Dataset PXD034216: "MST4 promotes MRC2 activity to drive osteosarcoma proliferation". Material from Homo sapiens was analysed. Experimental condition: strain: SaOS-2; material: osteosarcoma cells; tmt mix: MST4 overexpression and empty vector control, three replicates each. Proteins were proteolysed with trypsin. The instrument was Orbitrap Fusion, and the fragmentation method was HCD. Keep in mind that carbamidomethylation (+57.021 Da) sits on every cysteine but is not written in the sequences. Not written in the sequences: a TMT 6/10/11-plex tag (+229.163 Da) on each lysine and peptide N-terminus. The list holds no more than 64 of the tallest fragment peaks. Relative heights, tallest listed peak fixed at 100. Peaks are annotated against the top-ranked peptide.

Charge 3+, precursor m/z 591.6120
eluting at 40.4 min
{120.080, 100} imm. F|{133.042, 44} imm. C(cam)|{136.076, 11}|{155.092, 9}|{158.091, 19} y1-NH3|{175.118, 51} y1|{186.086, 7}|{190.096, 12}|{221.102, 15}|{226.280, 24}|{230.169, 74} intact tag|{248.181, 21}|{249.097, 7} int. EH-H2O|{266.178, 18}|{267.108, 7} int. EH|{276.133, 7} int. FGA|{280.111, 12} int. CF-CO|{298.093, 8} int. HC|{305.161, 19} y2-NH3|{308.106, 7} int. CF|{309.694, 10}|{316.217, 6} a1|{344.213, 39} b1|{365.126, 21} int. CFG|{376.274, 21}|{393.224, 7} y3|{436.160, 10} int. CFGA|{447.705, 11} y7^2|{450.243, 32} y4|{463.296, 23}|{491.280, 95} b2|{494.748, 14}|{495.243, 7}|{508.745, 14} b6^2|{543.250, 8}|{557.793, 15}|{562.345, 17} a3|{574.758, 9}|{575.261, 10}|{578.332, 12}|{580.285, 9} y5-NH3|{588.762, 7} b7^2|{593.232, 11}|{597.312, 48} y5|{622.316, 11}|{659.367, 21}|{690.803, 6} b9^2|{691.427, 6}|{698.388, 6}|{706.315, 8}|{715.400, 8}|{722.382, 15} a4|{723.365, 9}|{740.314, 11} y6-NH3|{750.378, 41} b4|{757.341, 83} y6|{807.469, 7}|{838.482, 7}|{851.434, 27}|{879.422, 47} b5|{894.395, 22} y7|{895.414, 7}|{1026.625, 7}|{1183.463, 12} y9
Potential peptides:
1. NFVCEHCFGAFR: 99%
Molecular formula: C76[13C]4H114N21[15N]O20S2
Error: +0.9 ppm
Intensity explained: 70%
Protein match: Zinc finger protein 740 (ZNF740, Q8NDX6)
Position in protein: 100-111
Measured neutral mass: 1771.814 Da
Order not shown by the fragments: A10-F11